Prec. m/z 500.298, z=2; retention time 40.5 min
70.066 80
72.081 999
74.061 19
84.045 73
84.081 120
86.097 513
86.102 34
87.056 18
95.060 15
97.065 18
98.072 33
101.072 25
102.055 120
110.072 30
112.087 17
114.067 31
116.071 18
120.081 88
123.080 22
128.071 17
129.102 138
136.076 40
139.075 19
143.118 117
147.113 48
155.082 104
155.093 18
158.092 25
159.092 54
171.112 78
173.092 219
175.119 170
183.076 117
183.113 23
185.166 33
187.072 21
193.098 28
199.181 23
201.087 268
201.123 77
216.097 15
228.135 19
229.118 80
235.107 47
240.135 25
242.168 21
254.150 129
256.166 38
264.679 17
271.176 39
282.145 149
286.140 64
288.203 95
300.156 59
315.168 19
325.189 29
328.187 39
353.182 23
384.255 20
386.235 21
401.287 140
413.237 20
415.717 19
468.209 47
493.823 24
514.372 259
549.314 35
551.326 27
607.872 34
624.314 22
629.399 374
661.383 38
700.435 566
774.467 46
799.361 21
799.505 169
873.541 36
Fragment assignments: Imm-V 72.08 | y6 700.44 | Imm-L/I 86.10 | y5 629.40 | b2 201.09 | y4 514.37 | a2 173.09 | y1 175.12 | y7 799.51 | b3-H2O 282.15 | y3 401.29 | a1 102.06 | internal-AV-CO 143.12 | b2-H2O 183.08 | y2 288.20 | internal-DL 229.12 | internal-AV 171.11 | internal-DL-CO 201.12 | Imm-E-H2O 84.05 | internal-VAD 286.14 | b3 300.16 | b5-H2O 468.21 | y2-NH3 271.18 | y1-NH3 158.09 | b4-H2O 353.18 | internal-AD 187.07 | internal-ADLL 413.24 | Imm-R-NH3 112.09
Best hit: EAVADLLLR - 99%
PTMs: none
Intensity explained: 73%
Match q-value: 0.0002
Source protein: Glycerol-3-phosphate dehydrogenase [NAD(P)+] (gpsA, B0MEA8)
Precursor neutral mass: 998.581 Da
Order taken from the database: E1-A2

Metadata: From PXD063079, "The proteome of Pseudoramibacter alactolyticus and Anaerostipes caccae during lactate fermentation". Species in the dataset: Anaerostipes caccae and Pseudoramibacter alactolyticus. Conditions of this sample: material: cells; time: mid-exponential phase. The proteins were cleaved with trypsin. How were the spectra acquired? On Q Exactive, using HCD.